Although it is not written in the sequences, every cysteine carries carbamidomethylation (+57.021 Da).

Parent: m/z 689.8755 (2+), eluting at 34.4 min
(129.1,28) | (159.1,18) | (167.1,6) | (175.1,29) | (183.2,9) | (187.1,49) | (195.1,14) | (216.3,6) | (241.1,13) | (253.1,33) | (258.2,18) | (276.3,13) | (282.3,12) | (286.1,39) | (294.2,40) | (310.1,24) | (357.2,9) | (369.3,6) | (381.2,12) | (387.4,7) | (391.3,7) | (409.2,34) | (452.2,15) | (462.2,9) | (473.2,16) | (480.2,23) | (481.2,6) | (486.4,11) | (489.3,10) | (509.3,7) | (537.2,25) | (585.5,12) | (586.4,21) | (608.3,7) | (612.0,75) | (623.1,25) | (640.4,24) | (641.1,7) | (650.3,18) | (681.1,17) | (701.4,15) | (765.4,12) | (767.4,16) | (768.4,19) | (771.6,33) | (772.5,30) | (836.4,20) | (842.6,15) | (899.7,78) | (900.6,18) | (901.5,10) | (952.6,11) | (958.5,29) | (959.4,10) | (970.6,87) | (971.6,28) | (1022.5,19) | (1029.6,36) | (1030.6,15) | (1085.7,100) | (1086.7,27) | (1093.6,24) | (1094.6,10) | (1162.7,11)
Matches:
  VGHDAGAGEVVVLR	99%
Mods: none; Formula: C59H99N19O19; Precursor error: -0.0 ppm; Intensity explained: 56%; Cleavages seen: 11 of 13; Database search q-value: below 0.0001; From protein: Oxppcycle protein OpcA (opcA, I7G8F6); Position in protein: 84-97; Taxon: Mycolicibacterium smegmatis; Neutral mass: 1377.736 Da; Residues whose order the peaks leave open: G8-E9, V12-L13
Interpreted peaks: y1 at 175.1, y3 at 387.4, y4 at 486.4, y5 at 585.5, y7 at 771.6, y8 at 842.6, y9 at 899.7, y10 at 970.6, y11 at 1085.7, y12²⁺ at 612.0, y13²⁺ at 640.4, b3 at 294.2, b4 at 409.2, b5 at 480.2, b6 at 537.2, b7 at 608.3, y3-H2O at 369.3, y10-H2O at 952.6, b3-H2O at 276.3, b4-H2O at 391.3, b5-H2O at 462.2, a2 at 129.1, a4 at 381.2, a5 at 452.2, a6 at 509.3, prec-H2O²⁺ at 681.1, b5 iso1 at 481.2, y9 iso1 at 900.6, y10 iso1 at 971.6, y11 iso1 at 1086.7

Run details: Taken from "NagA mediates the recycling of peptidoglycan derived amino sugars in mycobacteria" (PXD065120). Biological source: Mycolicibacterium smegmatis. Sample conditions: material: whole cells; medium: Middlebrook 7H9; time: mid-exponential phase (OD600 0.8); genotype: wild type. Protein cleavage by trypsin. Spectra were acquired on Orbitrap Fusion. MS2 resolution: low (0.5 m/z tolerance).